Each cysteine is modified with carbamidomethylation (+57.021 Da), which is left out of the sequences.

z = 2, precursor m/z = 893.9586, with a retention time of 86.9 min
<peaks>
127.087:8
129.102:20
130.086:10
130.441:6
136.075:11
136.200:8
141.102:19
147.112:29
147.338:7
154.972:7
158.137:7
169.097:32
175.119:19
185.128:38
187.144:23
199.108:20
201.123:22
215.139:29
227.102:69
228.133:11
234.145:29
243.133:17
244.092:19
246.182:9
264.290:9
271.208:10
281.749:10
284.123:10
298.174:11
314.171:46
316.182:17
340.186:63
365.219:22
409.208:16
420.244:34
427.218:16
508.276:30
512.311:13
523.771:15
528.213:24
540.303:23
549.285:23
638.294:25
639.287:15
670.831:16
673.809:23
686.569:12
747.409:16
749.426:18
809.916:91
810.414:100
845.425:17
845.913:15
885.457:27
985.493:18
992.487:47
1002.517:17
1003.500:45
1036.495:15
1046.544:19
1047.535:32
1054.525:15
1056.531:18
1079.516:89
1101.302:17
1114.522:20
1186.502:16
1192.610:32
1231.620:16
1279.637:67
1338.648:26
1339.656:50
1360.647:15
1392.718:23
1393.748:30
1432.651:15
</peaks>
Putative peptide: PAPELSLSSQDLESVSK
Estimated probability: 0.99
Modifications: none
Formula: C76H127N19O30
Share of listed intensity explained: 42%
Bonds covered: 11 of 16
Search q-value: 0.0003
Protein's organism: Mus musculus
Observed mass: 1785.903 Da
Order not shown by the fragments: P3-E4, S9-L12, S14-V15
Fragment annotation: y15++ iso1 (810.414), y15++ (809.916), y10 (1079.516), y12 (1279.637), int PEL (340.186), y9 (992.487), y4 (420.244), b2 (169.097), y11 (1192.610), b5 (508.276), y1 (147.112), y2 (234.145), int PELSL (540.303), y5 (549.285), y13 (1392.718), y1-H2O (129.102), a2 (141.102), y16++ (845.425), int PELS (427.218), y1-NH3 (130.086)

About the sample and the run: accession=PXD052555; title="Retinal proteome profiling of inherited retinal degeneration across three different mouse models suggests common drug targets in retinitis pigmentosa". Biological source: Mus musculus. Retinal proteomes of inherited retinal degeneration mouse models were compared with age- and sex-matched wild-type mice to find shared disease pathways and possible drug targets in retinitis pigmentosa. This set holds the rd10 cohort reared in darkness to postnatal day 28, then moved to cyclic light and sampled at postnatal day 38, with 6 rd10 and 6 wild-type retinas analysed by data-dependent acquisition. Conditions of this sample: material: retina; genotype: wild type; health: healthy; time: postnatal day 38; setting: dark rearing to postnatal day 28, then cyclic light rearing for 9 days; sex: female. The peptides come from proteins digested with trypsin. The measurements used Q Exactive as the mass spectrometer and HCD for fragmentation.